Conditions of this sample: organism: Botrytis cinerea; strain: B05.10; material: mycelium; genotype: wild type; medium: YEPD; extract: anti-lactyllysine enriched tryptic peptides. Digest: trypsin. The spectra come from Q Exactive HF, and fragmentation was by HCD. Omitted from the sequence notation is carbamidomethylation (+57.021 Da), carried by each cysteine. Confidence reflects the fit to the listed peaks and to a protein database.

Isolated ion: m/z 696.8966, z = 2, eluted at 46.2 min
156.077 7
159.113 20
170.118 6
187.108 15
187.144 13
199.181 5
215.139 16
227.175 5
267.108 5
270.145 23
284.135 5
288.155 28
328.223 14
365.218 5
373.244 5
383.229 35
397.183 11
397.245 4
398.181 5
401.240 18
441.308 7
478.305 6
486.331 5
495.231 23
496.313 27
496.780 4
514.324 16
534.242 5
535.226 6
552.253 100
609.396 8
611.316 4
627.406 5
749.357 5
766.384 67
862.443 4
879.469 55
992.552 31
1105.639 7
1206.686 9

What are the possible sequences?
SVTLLIK(+86.04)GPNQH
ID confidence: fairly confident

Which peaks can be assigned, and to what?
156.077 y1
159.113 a2
187.108 b2
187.144 TL-CO internal
199.181 LL-CO internal
215.139 TL internal
227.175 LL internal
267.108 y2-NH3
270.145 b3-H2O
284.135 y2
288.155 b3
328.223 IK(+86.04) internal
373.244 a4
383.229 b4-H2O
397.183 GPNQ internal
398.181 y3
401.240 b4
441.308 LIK(+86.04) internal
486.331 a5
495.231 y4
496.313 b5-H2O
496.780 y8 2+
514.324 b5
535.226 y5-NH3
552.253 y5
609.396 b6-H2O
627.406 b6
749.357 y6-NH3
766.384 y6
862.443 y7-NH3
879.469 y7
992.552 y8
1105.639 y9
1206.686 y10

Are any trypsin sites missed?
It has none.

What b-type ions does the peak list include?
b2, b3, b4, b5 and b6.